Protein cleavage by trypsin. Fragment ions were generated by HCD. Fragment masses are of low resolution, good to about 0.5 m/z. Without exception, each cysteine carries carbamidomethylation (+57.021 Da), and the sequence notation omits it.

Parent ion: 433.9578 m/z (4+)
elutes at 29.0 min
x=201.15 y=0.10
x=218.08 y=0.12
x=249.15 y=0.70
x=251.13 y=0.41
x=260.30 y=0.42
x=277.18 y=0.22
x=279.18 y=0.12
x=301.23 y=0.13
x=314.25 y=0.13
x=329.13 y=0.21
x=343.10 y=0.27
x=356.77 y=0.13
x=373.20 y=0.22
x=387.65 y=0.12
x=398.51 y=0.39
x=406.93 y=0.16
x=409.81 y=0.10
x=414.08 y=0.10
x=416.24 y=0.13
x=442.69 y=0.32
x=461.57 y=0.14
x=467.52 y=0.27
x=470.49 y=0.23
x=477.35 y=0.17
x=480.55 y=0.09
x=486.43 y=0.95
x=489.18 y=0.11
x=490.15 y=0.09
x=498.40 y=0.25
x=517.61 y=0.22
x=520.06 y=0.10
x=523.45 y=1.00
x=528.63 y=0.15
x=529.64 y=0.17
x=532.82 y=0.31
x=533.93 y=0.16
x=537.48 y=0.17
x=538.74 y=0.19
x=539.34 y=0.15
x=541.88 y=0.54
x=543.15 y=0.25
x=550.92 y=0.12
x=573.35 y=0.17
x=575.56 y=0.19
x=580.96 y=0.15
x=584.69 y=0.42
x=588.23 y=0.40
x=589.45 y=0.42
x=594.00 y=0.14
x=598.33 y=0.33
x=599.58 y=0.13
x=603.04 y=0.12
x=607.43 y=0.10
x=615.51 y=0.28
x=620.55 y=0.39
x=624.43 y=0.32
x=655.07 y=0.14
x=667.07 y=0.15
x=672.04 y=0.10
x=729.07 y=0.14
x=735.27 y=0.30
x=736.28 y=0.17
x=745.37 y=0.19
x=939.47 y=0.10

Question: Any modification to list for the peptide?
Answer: Nope.

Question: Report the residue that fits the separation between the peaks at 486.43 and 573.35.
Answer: That is a gap of 86.92, so it matches serine (S) (residue mass 87.03).

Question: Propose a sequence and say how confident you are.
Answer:
- FEGCYHGHGDSLLIK [near certain]

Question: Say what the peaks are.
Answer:
- 260.30: y2 +IK
- 486.43: y4 +LL
- 573.35: y5 +S
- 745.37: y7 +GD
- 939.47: y9 +GH
- 470.49: y9++
- 538.74: y10++ +H
- 620.55: y11++ +Y
- 729.07: y13++ +GC
- 277.18: b2 +FE
- 523.45: b9++
- 580.96: b10++ +D
- 624.43: b11++ +S
- 249.15: a2
- 373.20: y3 or y7++

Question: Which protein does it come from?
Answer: Glutamate-1-semialdehyde 2,1-aminomutase (hemL, P30949), residues 141 to 155.

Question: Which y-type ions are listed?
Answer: y2, y4, y5, y7, y9, y10, y11 and y13.

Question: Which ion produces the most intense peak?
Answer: The signal at m/z 523.45 is annotated b9++: the first 9 residues (FEGCYHGHG), charge 2+.